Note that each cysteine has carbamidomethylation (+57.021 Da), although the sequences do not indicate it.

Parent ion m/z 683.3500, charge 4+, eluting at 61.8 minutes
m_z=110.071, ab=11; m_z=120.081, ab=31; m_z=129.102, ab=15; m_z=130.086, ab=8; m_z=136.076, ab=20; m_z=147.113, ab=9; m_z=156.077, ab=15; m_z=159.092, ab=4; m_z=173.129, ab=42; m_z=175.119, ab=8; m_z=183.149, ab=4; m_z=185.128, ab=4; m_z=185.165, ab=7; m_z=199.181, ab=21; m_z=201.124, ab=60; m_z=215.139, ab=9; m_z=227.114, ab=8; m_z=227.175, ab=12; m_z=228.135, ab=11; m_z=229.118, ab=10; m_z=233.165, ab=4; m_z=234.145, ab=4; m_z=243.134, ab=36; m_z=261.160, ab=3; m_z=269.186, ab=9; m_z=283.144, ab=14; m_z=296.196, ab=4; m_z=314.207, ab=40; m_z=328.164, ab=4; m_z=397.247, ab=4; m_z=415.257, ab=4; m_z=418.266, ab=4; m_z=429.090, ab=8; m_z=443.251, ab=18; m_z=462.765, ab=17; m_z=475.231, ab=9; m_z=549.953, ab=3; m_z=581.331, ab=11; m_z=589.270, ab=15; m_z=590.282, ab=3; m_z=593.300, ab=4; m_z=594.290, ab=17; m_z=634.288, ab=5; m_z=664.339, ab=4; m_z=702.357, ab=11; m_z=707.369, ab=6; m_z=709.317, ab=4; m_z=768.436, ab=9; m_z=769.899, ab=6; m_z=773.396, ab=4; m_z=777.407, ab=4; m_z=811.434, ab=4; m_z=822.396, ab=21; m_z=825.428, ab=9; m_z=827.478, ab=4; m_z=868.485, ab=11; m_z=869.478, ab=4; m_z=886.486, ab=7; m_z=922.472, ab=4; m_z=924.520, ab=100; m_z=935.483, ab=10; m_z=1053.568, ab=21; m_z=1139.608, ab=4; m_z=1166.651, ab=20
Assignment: LDHDIIDLEQTATHLQ(+0.98)LALNFTAH, probability 70% or LDHDIIDLEQTATHLQLALNFTAH via the M+1 peak, probability 20% or LDHDIIDLEQ(+0.98)TATHLQLALNFTAH, probability 5%
Protein's organism: Homo sapiens
Interpreted peaks under the best match:
a2: 201.124
imm. F: 120.081
b7: 822.396
b5: 594.290
y1: 156.077
y5: 589.270
y6: 702.357
imm. H: 110.071
b8: 935.483
b2: 229.118
y4: 475.231
y15-NH3++: 825.428
y2: 227.114
y8: 886.486
b6: 707.369
y14++: 769.899
y7: 773.396
y3: 328.164

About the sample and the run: The specimen is from Homo sapiens. How were the ions fragmented? By HCD.